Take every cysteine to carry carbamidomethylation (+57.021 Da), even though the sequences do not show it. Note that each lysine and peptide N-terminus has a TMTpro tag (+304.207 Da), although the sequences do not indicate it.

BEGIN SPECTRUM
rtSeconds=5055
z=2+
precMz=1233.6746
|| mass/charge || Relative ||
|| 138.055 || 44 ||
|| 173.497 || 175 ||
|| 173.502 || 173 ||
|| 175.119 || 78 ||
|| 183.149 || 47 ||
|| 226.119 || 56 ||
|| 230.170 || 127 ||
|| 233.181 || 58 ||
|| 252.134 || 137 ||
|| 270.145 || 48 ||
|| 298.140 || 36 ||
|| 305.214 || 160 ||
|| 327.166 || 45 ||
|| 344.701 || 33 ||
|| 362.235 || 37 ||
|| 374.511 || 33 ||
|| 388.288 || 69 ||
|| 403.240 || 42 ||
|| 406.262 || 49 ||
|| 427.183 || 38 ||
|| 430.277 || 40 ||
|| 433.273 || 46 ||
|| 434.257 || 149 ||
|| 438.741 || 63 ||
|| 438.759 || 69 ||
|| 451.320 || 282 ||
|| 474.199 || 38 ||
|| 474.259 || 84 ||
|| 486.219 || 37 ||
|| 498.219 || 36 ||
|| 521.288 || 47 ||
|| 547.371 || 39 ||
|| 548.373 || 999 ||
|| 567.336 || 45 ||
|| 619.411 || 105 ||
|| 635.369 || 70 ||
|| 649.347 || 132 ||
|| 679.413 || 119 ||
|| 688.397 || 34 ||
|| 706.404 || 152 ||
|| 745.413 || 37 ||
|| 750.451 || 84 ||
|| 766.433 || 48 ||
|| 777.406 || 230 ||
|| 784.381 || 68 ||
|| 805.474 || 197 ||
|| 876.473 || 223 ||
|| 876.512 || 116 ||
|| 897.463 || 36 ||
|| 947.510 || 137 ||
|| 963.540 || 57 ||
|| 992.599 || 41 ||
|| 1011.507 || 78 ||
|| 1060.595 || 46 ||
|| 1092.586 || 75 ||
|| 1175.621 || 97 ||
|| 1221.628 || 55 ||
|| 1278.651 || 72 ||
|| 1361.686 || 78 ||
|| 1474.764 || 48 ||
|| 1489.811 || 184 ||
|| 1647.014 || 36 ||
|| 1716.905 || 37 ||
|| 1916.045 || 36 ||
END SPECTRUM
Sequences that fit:
* ESQQVALDGELLEAMPK (prob. 0.99)
Mods: only the fixed ones
Elemental formula: C95[13C]14H182N22[15N]4O35S
Calculated mass: 2465.3333 Da
Mass error: +0.6 ppm
Intensity explained: 47%
Bond coverage: 14 of 16
From protein: Ectopic P-granules 5 autophagy tethering factor (Epg5, A0A0G2JZ84)
Protein's organism: Rattus norvegicus
Precursor neutral mass: 2465.335 Da
Residues the ladder does not order: G9-E10, L12-E13
Identified fragments: 305.214 -> whole tag | 406.262 -> a1 | 434.257 -> b1 | 451.320 -> y1 | 521.288 -> b2 | 548.373 -> y2 | 649.347 -> b3 | 679.413 -> y3 | 750.451 -> y4 | 777.406 -> b4 | 876.473 -> b5 | 947.510 -> b6 | 1060.595 -> b7 | 1175.621 -> b8 | 1361.686 -> b10 | 1474.764 -> b11 | 1716.905 -> b13

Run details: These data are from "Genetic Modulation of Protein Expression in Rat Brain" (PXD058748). Sample organism: Rattus norvegicus. Proteins were subjected to digestion with trypsin. Spectra were recorded on Orbitrap Fusion using HCD fragmentation.